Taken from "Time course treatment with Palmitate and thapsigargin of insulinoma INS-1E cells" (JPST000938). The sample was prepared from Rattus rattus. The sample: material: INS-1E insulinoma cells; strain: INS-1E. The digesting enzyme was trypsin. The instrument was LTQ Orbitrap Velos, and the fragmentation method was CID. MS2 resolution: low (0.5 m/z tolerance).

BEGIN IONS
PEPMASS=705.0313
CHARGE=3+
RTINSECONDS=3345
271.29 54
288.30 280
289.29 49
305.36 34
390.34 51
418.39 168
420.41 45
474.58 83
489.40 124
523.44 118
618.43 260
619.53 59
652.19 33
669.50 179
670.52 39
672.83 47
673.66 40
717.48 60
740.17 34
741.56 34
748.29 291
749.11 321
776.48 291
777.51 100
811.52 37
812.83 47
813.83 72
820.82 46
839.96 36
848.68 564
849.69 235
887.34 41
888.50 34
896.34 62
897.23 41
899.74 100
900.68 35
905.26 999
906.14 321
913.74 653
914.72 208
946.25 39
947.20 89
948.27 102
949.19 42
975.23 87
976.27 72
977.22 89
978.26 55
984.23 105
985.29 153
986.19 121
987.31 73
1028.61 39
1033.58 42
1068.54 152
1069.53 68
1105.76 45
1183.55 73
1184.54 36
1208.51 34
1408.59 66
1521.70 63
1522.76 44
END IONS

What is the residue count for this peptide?
Residues: 16.

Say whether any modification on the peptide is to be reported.
Modified: yes (an iTRAQ 8-plex tag on the N-terminus).

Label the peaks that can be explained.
[(288.30, "y2 +IR"), (776.48, "y7"), (1068.54, "y9 +YE"), (1183.55, "y10 +D"), (748.29, "y13(2+) +VGR"), (848.68, "y15(2+) +AE"), (418.39, "b1 +(itraq8)-L"), (489.40, "b2 +A"), (618.43, "b3 +E"), (717.48, "b4 +V"), (523.44, "b7(2+) +GRD"), (669.50, "b9(2+) +YE"), (913.74, "b14(2+)"), (271.29, "y2-17"), (1028.61, "b7-17"), (811.52, "b12-18(2+)"), (390.34, "a1"), (619.53, "b3 isotope"), (777.51, "y7 isotope"), (1069.53, "y9 isotope"), (1184.54, "y10 isotope")]

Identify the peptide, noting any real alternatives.
(itraq8)-LAEVGRDYESSQGEIR - 99%

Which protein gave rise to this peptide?
Uveal autoantigen with coiled-coil domains and ankyrin repeats (Uaca, A6J551, Rattus norvegicus), residues 652 to 667.

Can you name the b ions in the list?
b1, b2, b3, b4, b7, b9 and b14.

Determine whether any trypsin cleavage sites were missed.
Cleavage did not occur after R6; the total is 1.